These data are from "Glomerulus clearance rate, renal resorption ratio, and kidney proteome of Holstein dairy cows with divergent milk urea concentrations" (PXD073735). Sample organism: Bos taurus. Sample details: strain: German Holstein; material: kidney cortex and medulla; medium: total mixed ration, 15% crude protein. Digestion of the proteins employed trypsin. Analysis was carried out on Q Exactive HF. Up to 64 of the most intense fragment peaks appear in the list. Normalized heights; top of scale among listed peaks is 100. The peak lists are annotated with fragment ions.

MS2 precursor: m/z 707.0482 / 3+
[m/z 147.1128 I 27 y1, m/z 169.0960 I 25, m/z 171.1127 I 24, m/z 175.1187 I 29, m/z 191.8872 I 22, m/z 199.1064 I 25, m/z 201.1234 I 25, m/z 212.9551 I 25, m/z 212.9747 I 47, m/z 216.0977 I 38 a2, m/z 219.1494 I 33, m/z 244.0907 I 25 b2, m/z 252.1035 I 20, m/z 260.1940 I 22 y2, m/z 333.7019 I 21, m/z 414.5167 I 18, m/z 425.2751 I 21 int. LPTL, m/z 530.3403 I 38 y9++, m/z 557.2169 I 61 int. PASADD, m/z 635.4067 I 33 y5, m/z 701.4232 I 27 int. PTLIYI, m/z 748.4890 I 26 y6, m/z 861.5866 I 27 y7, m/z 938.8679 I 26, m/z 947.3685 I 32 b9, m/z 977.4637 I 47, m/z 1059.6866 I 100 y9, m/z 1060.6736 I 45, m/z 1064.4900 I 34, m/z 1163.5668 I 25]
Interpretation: NEPASADDFLPTLIYIVLK [0.90]
Calculated mass: 2118.1249 Da
Intensity explained: 49%
From protein: Rab5 GDP/GTP exchange factor (RABGEF1, O18973)
Neutral mass: 2118.123 Da
Residues whose order the peaks leave open: N1-E2, P3-F9, P11-T12, Y15-V17